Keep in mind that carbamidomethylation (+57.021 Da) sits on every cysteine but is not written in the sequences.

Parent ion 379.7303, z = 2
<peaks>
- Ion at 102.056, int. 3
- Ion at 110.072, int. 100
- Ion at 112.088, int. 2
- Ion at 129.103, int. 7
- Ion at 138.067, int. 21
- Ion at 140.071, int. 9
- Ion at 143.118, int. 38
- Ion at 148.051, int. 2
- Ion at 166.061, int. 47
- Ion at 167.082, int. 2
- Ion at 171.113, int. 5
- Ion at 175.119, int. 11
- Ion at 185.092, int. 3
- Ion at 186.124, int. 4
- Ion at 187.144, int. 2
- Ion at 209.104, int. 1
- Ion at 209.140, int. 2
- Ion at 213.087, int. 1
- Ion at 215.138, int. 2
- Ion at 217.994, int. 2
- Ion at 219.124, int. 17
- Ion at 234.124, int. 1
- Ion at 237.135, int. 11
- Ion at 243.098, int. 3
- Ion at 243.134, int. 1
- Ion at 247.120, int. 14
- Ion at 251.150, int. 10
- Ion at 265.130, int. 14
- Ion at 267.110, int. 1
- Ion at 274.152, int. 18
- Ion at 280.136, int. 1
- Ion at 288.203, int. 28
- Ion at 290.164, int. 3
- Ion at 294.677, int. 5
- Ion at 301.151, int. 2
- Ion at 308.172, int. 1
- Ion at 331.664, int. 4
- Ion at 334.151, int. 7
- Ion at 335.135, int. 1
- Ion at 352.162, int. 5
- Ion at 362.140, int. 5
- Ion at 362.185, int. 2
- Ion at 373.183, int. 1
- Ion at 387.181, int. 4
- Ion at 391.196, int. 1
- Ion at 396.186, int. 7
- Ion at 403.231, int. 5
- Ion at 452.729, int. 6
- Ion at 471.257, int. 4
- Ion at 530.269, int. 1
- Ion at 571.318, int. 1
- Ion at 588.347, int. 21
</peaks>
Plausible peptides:
#1 GIGKDIR	probable
PTMs: none
Mass error: +1.9 ppm
Explained intensity: 26%
Cleavages seen: 4 of 6
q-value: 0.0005
Protein match: Apolipoprotein L1 (APOL1, O14791)
Protein positions: 278-284
Species: Homo sapiens
Stretches of unproven order: G1-I2, G3-K4
What each peak is: 112.088 Imm-R-NH3, 143.118 a2, 171.113 b2, 175.119 y1, 288.203 y2, 294.677 y5(2+), 301.151 GKD internal, 403.231 y3, 471.257 b5, 571.318 y5-NH3, 588.347 y5

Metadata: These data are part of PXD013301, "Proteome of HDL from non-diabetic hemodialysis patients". Sample from Homo sapiens. The study characterises the protein composition of HDL particles isolated from plasma of non-diabetic hemodialysis patients and compares it with HDL from healthy potential kidney donors. Label-free quantification identifies HDL proteins that are more or less abundant in hemodialysis patients. Sample conditions: material: HDL from plasma; clinical group: healthy control (potential kidney donor). Digest: trypsin. What were the spectra measured on? Q Exactive.